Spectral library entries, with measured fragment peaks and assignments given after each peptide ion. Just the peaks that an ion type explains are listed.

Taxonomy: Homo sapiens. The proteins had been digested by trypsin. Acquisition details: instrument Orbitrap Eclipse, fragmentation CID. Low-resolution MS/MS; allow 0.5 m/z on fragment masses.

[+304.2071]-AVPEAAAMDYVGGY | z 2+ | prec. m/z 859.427
(376.3,23) "b1"
(395.2,20) "y4"
(475.3,100) "b2"
(476.3,21) "b2 isotope"
(558.3,19) "y5"
(673.3,34) "y6"
(674.3,19) "y6 isotope"
(701.4,18) "b4"
(772.4,23) "b5"
(773.5,14) "b5 isotope"
(804.3,26) "y7"
(805.3,16) "y7 isotope"
(843.5,43) "b6"
(844.6,24) "b6 isotope"
(875.3,16) "y8"
(914.5,42) "b7"
(915.5,21) "b7 isotope"
(946.4,16) "y9"
(947.4,8) "y9 isotope"
(1045.5,51) "b8"
(1046.6,32) "b8 isotope"
(1160.6,38) "b9"
(1161.6,28) "b9 isotope"
(1243.5,71) "y12"
(1323.7,36) "b10"
(1324.6,38) "y13-H2O"
(1325.6,10) "y13-H2O isotope"
(1342.6,14) "y13"
(1343.7,13) "y13 isotope"
Confidence: high, 99%

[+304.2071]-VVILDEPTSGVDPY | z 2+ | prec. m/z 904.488
(279.2,20) "y2"
(394.1,44) "y3"
(395.1,4) "y3 isotope"
(404.2,4) "b1"
(503.4,6) "b2"
(550.3,6) "y5"
(616.5,12) "b3"
(637.3,49) "y6"
(638.2,7) "y6 isotope"
(729.5,10) "b4"
(730.6,3) "b4 isotope"
(835.4,28) "y8"
(836.4,5) "y8 isotope"
(844.5,10) "b5"
(845.4,3) "b5 isotope"
(895.5,4) "p-H2O^2+"
(964.4,7) "y9"
(973.6,41) "b6"
(974.5,7) "b6 isotope"
(1079.5,7) "y10"
(1080.7,3) "y10 isotope"
(1171.7,73) "b8"
(1172.6,18) "b8 isotope"
(1192.5,11) "y11"
(1193.5,3) "y11 isotope"
(1258.8,12) "b9"
(1305.6,4) "y12"
(1315.7,6) "b10"
(1404.7,5) "y13"
(1414.8,100) "b11"
(1415.8,30) "b11 isotope"
(1529.9,89) "b12"
(1530.8,23) "b12 isotope"
Confidence: high, 99%